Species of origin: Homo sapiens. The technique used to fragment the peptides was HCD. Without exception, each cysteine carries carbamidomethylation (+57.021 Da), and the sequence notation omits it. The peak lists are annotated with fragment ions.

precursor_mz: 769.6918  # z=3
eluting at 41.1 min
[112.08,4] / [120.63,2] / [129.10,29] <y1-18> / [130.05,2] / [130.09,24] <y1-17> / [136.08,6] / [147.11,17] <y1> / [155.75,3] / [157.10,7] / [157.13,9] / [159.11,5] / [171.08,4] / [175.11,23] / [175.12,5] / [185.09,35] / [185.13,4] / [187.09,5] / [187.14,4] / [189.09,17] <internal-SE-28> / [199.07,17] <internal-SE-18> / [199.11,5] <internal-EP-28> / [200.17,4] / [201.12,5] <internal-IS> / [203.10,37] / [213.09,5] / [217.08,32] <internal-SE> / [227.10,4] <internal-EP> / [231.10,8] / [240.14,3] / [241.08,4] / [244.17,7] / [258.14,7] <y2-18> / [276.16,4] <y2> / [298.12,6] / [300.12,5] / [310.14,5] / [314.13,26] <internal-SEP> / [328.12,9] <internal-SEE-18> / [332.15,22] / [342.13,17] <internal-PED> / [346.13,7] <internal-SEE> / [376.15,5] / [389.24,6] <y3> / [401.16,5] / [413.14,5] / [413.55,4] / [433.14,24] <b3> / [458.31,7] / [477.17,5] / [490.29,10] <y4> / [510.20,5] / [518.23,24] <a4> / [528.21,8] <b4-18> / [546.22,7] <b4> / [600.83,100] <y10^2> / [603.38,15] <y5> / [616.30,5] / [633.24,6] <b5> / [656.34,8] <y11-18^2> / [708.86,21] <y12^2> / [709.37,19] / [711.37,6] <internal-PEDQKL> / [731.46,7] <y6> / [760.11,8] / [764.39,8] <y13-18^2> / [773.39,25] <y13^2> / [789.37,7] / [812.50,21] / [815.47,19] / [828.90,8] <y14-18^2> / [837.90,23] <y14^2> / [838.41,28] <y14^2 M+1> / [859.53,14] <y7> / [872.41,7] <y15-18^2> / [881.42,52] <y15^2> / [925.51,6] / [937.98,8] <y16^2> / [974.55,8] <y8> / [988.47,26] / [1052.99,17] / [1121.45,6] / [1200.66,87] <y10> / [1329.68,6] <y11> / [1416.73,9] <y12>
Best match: [Acetyl]-TECISEESEPEDQKLTLEK [0.99]
Precursor error: +2.8 ppm
Bond coverage: 15 of 18
Observed mass: 2306.054 Da